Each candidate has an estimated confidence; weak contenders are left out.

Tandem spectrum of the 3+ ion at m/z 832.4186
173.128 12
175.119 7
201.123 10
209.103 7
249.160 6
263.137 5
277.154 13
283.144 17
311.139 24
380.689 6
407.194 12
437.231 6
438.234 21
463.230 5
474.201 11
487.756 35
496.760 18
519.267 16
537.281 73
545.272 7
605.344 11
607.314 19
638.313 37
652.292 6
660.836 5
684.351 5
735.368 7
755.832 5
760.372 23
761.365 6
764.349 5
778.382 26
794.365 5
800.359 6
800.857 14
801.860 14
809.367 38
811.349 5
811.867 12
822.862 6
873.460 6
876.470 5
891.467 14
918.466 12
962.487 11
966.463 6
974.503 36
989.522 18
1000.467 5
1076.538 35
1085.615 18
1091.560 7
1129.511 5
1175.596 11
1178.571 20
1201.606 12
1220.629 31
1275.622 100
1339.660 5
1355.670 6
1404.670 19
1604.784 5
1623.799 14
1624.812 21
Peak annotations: internal SI-CO = 173.13, internal SI = 201.12, b2 = 209.10, b9-H2O^2+ = 380.69, y3 = 407.19, b10-H2O^2+ = 437.23, b11-H2O^2+ = 487.76, b11^2+ = 496.76, b6-H2O = 519.27, b6 = 537.28, y5 = 607.31, y11^2+ = 638.31, y6 = 735.37, b9-H2O = 760.37, b9 = 778.38, b10-H2O = 873.46, b10 = 891.47, y8 = 962.49, b11-H2O = 974.50, y10 = 1178.57, b13 = 1220.63, y11 = 1275.62, y12 = 1404.67, y14 = 1604.78
Possible sequences:
#1 AHGGTLPGSITVEPSENLQSLMEK: 0.99
Elemental formula: C106H175N29O38S; Precursor error: -1.4 ppm; Intensity explained: 56%; Cleavages seen: 12 of 23; From protein: Chromosome-associated kinesin KIF4A (KIF4A, O95239); Position in protein: 368-391; Taxon: Homo sapiens; Order not fixed by the main ion series: A1-H2, G3-L6, P7-S9, S15-E16, N17-L18, S20-L21, M22-K24

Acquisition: The sample under study is from Homo sapiens. Experimental condition: strain: K562; treatment: none (nuclear proteome); extract: nuclear extract, FASP digest; method: label-free, SAX fractionation; fraction: SAX pH 6. Fragmentation: HCD.